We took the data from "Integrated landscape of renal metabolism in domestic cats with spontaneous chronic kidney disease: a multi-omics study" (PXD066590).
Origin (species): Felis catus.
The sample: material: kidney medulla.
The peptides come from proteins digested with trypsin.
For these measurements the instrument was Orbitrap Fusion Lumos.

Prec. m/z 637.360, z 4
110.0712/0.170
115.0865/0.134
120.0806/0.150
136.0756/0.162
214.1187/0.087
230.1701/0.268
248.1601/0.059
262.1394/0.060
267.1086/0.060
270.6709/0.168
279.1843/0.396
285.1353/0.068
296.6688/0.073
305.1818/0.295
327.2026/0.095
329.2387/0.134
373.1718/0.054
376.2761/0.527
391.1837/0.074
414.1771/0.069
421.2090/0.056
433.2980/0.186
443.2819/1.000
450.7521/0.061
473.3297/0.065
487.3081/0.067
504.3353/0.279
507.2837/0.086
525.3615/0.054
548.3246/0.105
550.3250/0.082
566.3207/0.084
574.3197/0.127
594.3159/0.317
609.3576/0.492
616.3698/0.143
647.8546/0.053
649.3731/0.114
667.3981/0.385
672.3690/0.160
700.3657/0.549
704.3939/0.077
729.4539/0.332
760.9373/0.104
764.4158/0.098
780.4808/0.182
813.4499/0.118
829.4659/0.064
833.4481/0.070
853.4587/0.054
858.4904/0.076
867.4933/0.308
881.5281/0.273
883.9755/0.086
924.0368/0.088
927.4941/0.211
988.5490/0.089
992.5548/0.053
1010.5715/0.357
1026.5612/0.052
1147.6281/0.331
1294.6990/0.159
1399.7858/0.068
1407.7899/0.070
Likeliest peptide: (+229.16)-VNPC(+57.02)IGGVILFHETLYQK(+229.16) 99%
Modified residues: a TMT 6/10/11-plex tag on the N-terminus, carbamidomethylation on C4 and a TMT 6/10/11-plex tag on K18 | Chemical formula: C112[13C]8H190N26[15N]2O30S | Monoisotopic mass: 2545.4132 Da | Intensity explained: 65% | Backbone bonds with an ion: 15 of 17 | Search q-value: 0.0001 | Species: Felis catus | Residues whose order the peaks leave open: P3-C4
Fragment ions:
376.2761  y1+
504.3353  y2+
667.3981  y3+
780.4808  y4+
881.5281  y5+
1010.5715  y6+
1147.6281  y7+
574.3197  y7++
1294.6990  y8+
647.8546  y8++
1407.7899  y9+
704.3939  y9++
760.9373  y10++
867.4933  y13++
924.0368  y14++
329.2387  b1+
443.2819  b2+
700.3657  b4+
813.4499  b5+
927.4941  b7+
1026.5612  b8+
1399.7858  b11+
833.4481  b13++
883.9755  b14++
487.3081  y2-NH3+
992.5548  y6-H2O+
858.4904  y13-H2O++
672.3690  a4+
214.1187  int(GGV)
267.1086  int(HE)
285.1353  int(FH)
327.2026  int(IGGV)
414.1771  int(FHE)
110.0712  immonium H
120.0806  immonium F
136.0756  immonium Y
230.1701  whole tag